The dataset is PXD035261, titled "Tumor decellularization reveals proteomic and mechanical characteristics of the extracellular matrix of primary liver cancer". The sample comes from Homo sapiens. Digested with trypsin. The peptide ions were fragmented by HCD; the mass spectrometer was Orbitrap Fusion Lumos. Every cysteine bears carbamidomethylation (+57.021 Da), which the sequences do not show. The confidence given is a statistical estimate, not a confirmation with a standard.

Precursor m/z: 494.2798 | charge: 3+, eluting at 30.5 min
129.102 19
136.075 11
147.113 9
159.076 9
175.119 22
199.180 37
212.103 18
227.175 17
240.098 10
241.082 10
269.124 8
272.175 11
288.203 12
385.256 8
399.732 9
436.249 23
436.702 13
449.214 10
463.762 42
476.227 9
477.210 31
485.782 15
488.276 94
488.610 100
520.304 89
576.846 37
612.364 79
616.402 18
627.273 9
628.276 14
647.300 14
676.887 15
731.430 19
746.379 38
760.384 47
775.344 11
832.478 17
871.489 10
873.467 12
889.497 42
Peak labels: y1 = 175.12 | internal LL-CO = 199.18 | internal LL = 227.18 | b2-H2O = 240.10 | b2-NH3 = 241.08 | y2 = 288.20 | y3 = 385.26 | y6++ = 399.73 | y7++ = 463.76 | parent-H2O+++ = 488.28 | parent-H2O+++ iso1 = 488.61 | y8++ = 520.30 | y9++ = 576.85 | y10++ = 612.36 | y11++ = 676.89
Proposed peptide: QEALLQQERPIR, 99%
Modified residues: none
Elemental formula: C63H109N21O20
Monoisotopic mass: 1479.8158 Da
Error: +1.2 ppm
Matched intensity: 57%
Backbone bonds with an ion: 9 of 11
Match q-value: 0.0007
Organism: Homo sapiens
Neutral mass: 1479.818 Da
Cleavage: one end was not made by the enzyme
Order taken from the database: Q7-R9